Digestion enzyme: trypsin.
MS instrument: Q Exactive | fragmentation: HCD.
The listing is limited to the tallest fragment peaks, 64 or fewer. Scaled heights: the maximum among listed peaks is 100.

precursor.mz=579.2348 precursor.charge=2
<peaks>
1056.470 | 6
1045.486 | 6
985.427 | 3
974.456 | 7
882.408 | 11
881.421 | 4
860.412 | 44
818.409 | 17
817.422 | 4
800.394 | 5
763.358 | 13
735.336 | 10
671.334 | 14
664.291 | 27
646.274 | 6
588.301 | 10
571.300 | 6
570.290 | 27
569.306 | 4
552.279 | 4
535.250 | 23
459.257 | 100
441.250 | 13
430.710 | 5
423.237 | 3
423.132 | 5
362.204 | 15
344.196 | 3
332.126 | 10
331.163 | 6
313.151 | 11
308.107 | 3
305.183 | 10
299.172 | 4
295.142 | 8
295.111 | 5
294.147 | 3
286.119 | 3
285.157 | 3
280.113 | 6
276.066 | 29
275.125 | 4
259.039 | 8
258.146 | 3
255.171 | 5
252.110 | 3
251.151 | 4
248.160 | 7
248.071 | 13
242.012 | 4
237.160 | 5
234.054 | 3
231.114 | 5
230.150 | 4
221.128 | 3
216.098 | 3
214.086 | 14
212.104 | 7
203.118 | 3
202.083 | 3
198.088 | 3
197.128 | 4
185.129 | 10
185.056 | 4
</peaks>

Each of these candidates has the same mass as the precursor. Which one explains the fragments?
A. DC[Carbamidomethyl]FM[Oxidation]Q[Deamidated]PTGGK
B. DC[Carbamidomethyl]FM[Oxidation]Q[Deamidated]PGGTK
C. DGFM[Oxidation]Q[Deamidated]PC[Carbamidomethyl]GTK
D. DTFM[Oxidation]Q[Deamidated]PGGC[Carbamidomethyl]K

DC[Carbamidomethyl]FM[Oxidation]Q[Deamidated]PGGTK, labeled B. Ion matches (b and y): 7 for A, 9 for B, 3 for C and 0 for D.

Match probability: 0.99
Marked peaks: 248.160 -> y2, 305.183 -> y3, 362.204 -> y4, 459.257 -> y5, 588.301 -> y6, 735.336 -> y7, 882.408 -> y8, 276.066 -> b2, 423.132 -> b3, 230.150 -> y2-18, 344.196 -> y4-18, 441.250 -> y5-18, 221.128 -> y5-18^2, 570.290 -> y6-18, 671.334 -> y7-64, 818.409 -> y8-64, 248.071 -> a2, 198.088 -> internal GGT-18, 212.104 -> internal PGG, 216.098 -> internal GGT, 280.113 -> internal C[Carbamidomethyl]F-28, 295.111 -> internal FM[Oxidation], 308.107 -> internal C[Carbamidomethyl]F, 313.151 -> internal PGGT